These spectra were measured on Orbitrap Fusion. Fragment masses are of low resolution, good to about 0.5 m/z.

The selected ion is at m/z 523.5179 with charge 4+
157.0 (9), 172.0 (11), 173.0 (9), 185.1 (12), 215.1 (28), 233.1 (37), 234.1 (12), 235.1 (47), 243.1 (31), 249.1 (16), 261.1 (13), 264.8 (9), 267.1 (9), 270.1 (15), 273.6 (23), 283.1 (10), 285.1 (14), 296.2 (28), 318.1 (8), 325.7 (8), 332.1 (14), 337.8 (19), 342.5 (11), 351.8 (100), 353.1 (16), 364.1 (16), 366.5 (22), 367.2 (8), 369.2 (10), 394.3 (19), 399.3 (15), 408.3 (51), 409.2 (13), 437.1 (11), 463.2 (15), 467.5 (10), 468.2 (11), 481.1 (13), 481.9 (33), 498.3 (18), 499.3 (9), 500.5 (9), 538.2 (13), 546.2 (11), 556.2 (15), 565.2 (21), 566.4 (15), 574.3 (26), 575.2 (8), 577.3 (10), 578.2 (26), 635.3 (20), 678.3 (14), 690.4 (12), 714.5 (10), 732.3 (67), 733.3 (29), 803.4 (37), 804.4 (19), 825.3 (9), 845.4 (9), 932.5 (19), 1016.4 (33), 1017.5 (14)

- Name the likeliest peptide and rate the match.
  HPDSHQLFIGNLPHEVDK[+8.0142] (confidence 99%)

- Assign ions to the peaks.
  235.1,b(2)
270.1,y(2)
332.1,b(3)-H2O
351.8,b(6)++
369.2,y(3)
408.3,b(7)++
437.1,b(4)
481.9,b(8)++
498.3,y(4)
538.2,b(9)++
556.2,b(5)-H2O or y(10)-H2O++
565.2,y(10)++
574.3,b(5)
575.2,b(5) 13C
635.3,y(5)
732.3,y(6)
733.3,y(6) 13C
845.4,y(7)
1016.4,y(9)
1017.5,y(9) 13C

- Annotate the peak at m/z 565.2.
  The ion observed at m/z 565.2 is y(10)++. It represents the last 10 residues (IGNLPHEVDK), charge 2+.

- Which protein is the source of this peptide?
  Ras GTPase-activating protein-binding protein 1 (G3BP1, Q13283), residues 336 to 353.

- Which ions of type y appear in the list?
  y2, y3, y4, y5, y6, y7, y9 and y10.